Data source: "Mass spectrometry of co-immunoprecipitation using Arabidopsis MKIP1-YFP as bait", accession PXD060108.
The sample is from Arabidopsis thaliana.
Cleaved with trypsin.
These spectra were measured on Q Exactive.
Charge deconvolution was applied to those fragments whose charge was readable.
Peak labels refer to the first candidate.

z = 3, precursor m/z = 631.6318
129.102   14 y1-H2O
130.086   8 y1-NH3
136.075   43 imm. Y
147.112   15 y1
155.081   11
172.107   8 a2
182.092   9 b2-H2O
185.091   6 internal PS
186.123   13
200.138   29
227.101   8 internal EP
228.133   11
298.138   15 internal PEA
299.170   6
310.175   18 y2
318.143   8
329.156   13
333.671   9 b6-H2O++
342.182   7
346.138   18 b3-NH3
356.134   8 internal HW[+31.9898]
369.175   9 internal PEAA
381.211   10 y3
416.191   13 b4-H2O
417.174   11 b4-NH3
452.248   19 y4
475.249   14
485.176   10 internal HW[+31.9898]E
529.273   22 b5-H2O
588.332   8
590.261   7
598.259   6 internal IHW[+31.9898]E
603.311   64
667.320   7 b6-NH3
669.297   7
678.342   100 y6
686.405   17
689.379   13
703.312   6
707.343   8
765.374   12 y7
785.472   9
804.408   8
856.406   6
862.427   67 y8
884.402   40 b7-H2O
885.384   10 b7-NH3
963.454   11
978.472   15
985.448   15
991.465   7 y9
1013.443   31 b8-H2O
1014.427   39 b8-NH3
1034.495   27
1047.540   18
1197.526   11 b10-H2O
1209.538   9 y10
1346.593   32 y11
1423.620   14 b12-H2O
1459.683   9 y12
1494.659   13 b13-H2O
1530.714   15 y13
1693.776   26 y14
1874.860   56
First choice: QAYAIHW[+31.9898]EPSPEAAYK
Conf.: probable, 90%
Lower-ranked matches: none in contention
Formula: C87H121N21O27; Calculated mass: 1891.8741 Da; Precursor error: -0.3 ppm; Bond coverage: 13 of 15; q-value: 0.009; Observed mass: 1891.874 Da